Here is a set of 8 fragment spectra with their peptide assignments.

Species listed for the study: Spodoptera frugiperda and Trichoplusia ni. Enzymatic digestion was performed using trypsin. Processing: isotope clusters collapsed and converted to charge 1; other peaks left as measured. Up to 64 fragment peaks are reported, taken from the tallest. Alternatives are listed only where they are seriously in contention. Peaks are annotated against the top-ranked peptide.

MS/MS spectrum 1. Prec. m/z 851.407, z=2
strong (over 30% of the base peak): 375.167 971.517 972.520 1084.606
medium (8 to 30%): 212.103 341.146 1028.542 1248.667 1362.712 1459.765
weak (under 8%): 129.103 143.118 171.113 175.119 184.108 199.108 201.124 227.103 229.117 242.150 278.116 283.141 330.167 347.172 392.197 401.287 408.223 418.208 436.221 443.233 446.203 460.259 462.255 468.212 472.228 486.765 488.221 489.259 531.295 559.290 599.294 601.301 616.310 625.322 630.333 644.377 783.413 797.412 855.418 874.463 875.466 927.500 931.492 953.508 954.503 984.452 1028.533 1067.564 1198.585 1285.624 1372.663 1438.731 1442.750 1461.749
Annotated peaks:
m/z 462.255: y4
m/z 625.322: y5 +Y
m/z 855.418: y7 +TE
m/z 984.452: y8 +E
m/z 1198.585: y10 +IT
m/z 1285.624: y11 +S
m/z 1372.663: y12 +S
m/z 229.117: b2 +DL
m/z 330.167: b3 +T
m/z 129.103: y1-H2O
m/z 599.294: b6-H2O
m/z 201.124: a2
Candidate peptides:
1) DLTSSITETEYSLDK: 0.90
Cleavages seen: 8 of 14 | Protein's organism: Trichoplusia ni

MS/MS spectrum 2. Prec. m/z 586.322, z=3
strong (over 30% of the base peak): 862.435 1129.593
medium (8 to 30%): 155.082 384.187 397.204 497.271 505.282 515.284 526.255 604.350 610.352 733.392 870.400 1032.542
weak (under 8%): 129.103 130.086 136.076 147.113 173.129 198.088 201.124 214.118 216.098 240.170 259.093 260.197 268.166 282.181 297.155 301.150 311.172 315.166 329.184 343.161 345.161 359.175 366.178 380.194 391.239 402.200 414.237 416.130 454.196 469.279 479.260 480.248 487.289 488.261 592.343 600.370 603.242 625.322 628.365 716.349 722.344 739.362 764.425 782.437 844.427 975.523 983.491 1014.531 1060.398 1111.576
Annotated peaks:
m/z 147.113: y1 +K
m/z 260.197: y2 +I
m/z 391.239: y3 +M
m/z 505.282: y4 +N
m/z 604.350: y5 +V
m/z 733.392: y6 +E
m/z 862.435: y7 +E
m/z 975.523: y8 +I
m/z 488.261: y8²⁺
m/z 1032.542: y9 +G
m/z 1129.593: y10 +P
m/z 201.124: b2 +LS
m/z 414.237: b4 +VN
m/z 515.284: b5 +T
m/z 628.365: b6 +I
m/z 782.437: b8 +PG
m/z 129.103: y1-H2O
m/z 130.086: y1-NH3
m/z 844.427: y7-H2O
m/z 479.260: y8-H2O²⁺
m/z 1014.531: y9-H2O
m/z 1111.576: y10-H2O
m/z 282.181: b3-H2O
m/z 397.204: b4-NH3
m/z 497.271: b5-H2O
m/z 610.352: b6-H2O
m/z 764.425: b8-H2O
m/z 173.129: a2
m/z 487.289: a5
m/z 600.370: a6
m/z 155.082: internal-PG
m/z 198.088: internal-NT-H2O
m/z 214.118: internal-VN
m/z 216.098: internal-NT
m/z 259.093: internal-EE
m/z 268.166: internal-IPG
m/z 297.155: internal-VNT-H2O
m/z 301.150: internal-SVN
m/z 311.172: internal-NTI-H2O
m/z 315.166: internal-VNT
m/z 329.184: internal-NTI
m/z 343.161: internal-EVN
m/z 345.161: internal-VNM
m/z 359.175: internal-NMI
m/z 402.200: internal-SVNT
m/z 526.255: internal-PGIEE
m/z 625.322: internal-PGIEEV
Candidate peptides:
1) LSVNTIPGIEEVNMIK: 0.99
Cleavages seen: 13 of 15

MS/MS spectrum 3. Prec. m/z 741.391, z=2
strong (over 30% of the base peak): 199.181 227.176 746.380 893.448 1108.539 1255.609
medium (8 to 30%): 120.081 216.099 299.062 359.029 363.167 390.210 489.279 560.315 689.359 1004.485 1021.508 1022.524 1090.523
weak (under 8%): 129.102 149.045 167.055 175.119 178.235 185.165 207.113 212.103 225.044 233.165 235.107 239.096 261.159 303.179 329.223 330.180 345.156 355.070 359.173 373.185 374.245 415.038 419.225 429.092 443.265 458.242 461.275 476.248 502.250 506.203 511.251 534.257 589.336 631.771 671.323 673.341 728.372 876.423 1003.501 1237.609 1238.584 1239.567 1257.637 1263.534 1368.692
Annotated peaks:
m/z 175.119: y1 +R
m/z 303.179: y2 +Q
m/z 390.210: y3 +S
m/z 489.279: y4 +V
m/z 560.315: y5 +A
m/z 689.359: y6 +E
m/z 746.380: y7 +G
m/z 893.448: y8 +F
m/z 1021.508: y9 +Q
m/z 1108.539: y10 +S
m/z 1255.609: y11 +F
m/z 1368.692: y12 +L
m/z 227.176: b2 +IL
m/z 374.245: b3 +F
m/z 461.275: b4 +S
m/z 589.336: b5 +Q
m/z 373.185: y3-NH3
m/z 728.372: y7-H2O
m/z 876.423: y8-NH3
m/z 1003.501: y9-H2O
m/z 1004.485: y9-NH3
m/z 502.250: y9-H2O²⁺
m/z 1090.523: y10-H2O
m/z 1238.584: y11-NH3
m/z 443.265: b4-H2O
m/z 199.181: a2
m/z 207.113: internal-FS-CO
m/z 216.099: internal-SQ
m/z 233.165: internal-LF-CO
m/z 235.107: internal-FS
m/z 261.159: internal-LF
m/z 345.156: internal-FSQ-H2O
m/z 363.167: internal-FSQ
m/z 476.248: internal-LFSQ
m/z 120.081: immonium F
Candidate peptides:
1) ILFSQFGEAVSQR: 0.99
Cleavages seen: 12 of 12 | Protein's organism: Trichoplusia ni

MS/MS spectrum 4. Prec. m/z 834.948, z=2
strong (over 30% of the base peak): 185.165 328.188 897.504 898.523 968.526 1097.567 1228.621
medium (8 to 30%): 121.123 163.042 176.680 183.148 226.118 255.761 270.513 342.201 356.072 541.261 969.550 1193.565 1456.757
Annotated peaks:
m/z 897.504: y8
m/z 968.526: y9 +A
m/z 1097.567: y10 +E
m/z 1228.621: y11 +M
m/z 1456.757: y13 +DL
m/z 328.188: b3 +VID
m/z 185.165: a2
m/z 226.118: internal-PQ
m/z 342.201: internal-IDL
m/z 541.261: internal-PQVTD
Candidate peptides:
1) VIDLMEAPQVTDPIK: 0.90
Cleavages seen: 6 of 14 | Protein's organism: Trichoplusia ni

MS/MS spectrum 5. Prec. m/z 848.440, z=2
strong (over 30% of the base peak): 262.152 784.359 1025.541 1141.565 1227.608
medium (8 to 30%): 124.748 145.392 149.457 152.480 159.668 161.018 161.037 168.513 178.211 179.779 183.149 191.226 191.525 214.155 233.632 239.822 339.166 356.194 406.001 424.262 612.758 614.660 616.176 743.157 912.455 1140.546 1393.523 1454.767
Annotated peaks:
m/z 262.152: y2 +SR
m/z 784.359: y6
m/z 912.455: y7 +K
m/z 1025.541: y8 +L
m/z 1140.546: y9 +D
m/z 1227.608: y10 +S
m/z 356.194: b3 +QIN
m/z 339.166: b3-NH3
m/z 214.155: a2
Candidate peptides:
1) QINISDLKPFYDSR: 0.99
Cleavages seen: 7 of 13

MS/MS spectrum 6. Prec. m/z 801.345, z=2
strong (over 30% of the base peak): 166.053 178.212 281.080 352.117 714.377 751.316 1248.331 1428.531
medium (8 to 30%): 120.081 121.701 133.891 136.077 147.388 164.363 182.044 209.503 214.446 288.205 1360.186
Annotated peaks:
m/z 166.053: y1 +M(ox)
m/z 281.080: y2 +D
m/z 352.117: y3 +A
m/z 751.316: b7
m/z 136.077: immonium Y
Candidate peptides:
1) EGAYQMAVASLEADM(ox): 0.90
Cleavages seen: 4 of 14 | Protein's organism: Trichoplusia ni

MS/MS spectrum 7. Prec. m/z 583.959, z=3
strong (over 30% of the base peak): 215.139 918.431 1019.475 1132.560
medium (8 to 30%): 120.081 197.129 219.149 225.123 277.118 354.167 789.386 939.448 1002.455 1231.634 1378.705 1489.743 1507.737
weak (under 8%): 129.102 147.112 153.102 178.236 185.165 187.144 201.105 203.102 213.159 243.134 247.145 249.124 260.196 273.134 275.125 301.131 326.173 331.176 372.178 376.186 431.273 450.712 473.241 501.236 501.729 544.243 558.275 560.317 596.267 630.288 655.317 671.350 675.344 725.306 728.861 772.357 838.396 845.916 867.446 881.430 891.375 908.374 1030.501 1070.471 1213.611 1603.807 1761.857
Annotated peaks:
m/z 147.112: y1 +K
m/z 431.273: y3 +QR
m/z 560.317: y4 +E
m/z 675.344: y5 +D
m/z 789.386: y6 +N
m/z 918.431: y7 +E
m/z 1019.475: y8 +T
m/z 1132.560: y9 +I
m/z 1231.634: y10 +V
m/z 1378.705: y11 +F
m/z 1507.737: y12 +E
m/z 243.134: b2 +EL
m/z 372.178: b3 +E
m/z 129.102: y1-H2O
m/z 772.357: y6-NH3
m/z 450.712: y7-H2O²⁺
m/z 1002.455: y8-NH3
m/z 501.729: y8-NH3²⁺
m/z 558.275: y9-NH3²⁺
m/z 1213.611: y10-H2O
m/z 1489.743: y12-H2O
m/z 1603.807: y13-NH3
m/z 225.123: b2-H2O
m/z 354.167: b3-H2O
m/z 501.236: b4-H2O
m/z 215.139: a2
m/z 185.165: internal-VI-CO
m/z 213.159: internal-VI
m/z 219.149: internal-FV-CO
m/z 247.145: internal-FV
m/z 249.124: internal-EF-CO
m/z 277.118: internal-EF
m/z 376.186: internal-EFV
m/z 120.081: immonium F
Candidate peptides:
1) ELEFVITENDEQRK: 0.99
Cleavages seen: 11 of 13 | Protein's organism: Trichoplusia ni

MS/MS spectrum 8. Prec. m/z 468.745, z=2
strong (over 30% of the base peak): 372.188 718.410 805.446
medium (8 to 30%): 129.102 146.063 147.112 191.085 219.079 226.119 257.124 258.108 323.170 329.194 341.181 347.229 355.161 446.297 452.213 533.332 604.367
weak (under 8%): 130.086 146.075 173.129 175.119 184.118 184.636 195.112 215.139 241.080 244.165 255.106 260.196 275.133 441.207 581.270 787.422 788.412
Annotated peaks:
m/z 147.112: y1 +K
m/z 260.196: y2 +I
m/z 347.229: y3 +S
m/z 446.297: y4 +V
m/z 533.332: y5 +S
m/z 604.367: y6 +A
m/z 718.410: y7 +N
m/z 805.446: y8 +S
m/z 219.079: b2 +MS
m/z 129.102: y1-H2O
m/z 130.086: y1-NH3
m/z 215.139: y4-NH3²⁺
m/z 787.422: y8-H2O
m/z 788.412: y8-NH3
m/z 191.085: a2
m/z 372.188: internal-NASV
Candidate peptides:
1) MSNASVSIK: 0.99
Cleavages seen: 8 of 8